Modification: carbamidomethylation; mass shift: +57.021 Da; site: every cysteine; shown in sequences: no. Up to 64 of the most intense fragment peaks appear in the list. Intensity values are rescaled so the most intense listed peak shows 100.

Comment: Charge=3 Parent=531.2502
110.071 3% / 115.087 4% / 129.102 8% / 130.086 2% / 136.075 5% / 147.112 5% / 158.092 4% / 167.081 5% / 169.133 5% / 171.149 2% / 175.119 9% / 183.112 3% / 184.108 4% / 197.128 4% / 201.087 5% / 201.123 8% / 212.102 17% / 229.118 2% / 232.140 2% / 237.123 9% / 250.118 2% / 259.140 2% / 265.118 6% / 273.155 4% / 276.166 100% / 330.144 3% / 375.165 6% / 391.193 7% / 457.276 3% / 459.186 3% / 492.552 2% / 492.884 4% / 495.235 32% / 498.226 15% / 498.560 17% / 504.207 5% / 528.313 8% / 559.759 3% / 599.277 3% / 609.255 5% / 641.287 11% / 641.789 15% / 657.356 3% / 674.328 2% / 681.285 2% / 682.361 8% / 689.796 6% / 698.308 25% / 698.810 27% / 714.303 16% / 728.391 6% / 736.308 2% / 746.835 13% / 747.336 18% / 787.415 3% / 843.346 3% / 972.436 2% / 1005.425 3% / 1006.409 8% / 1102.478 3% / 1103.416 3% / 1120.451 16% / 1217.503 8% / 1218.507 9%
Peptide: VPNYEPRETDDTR
Assignment confidence: almost certain
Chemical formula: C66H102N20O26 | Calculated mass: 1590.7274 Da | Explained intensity: 68% | Bonds covered: 9 of 12 | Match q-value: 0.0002 | Order not fixed by the main ion series: P6-R7, E8-D10
Marked peaks: 276.166 -> y2, 495.235 -> y8^2, 698.810 -> y11^2 M+1, 698.308 -> y11^2, 747.336 -> y12^2 M+1, 498.560 -> y12^3 M+1, 212.102 -> internal PN, 714.303 -> internal PRETDD, 641.789 -> y10^2 M+1, 498.226 -> y12^3, 746.835 -> y12^2, 641.287 -> y10^2, 175.119 -> y1, 391.193 -> y3, 689.796 -> y11-17^2, 375.165 -> internal PNY, 504.207 -> internal PNYE, 136.075 -> imm(Y), 169.133 -> a2, 184.108 -> internal PN-28, 158.092 -> y1-17, 197.128 -> b2, 559.759 -> y9^2, 599.277 -> internal PRETD, 972.436 -> y8-17, 259.140 -> y2-17, 736.308 -> y6

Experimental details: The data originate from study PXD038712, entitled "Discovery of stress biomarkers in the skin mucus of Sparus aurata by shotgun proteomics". Sampled organism(s): Sparus aurata. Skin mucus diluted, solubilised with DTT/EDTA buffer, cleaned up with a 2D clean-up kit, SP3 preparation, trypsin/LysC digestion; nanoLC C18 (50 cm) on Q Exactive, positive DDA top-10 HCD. Recorded for this sample: material: skin mucus; treatment: hypoxia. The proteins underwent trypsin digestion. The instrument was Q Exactive.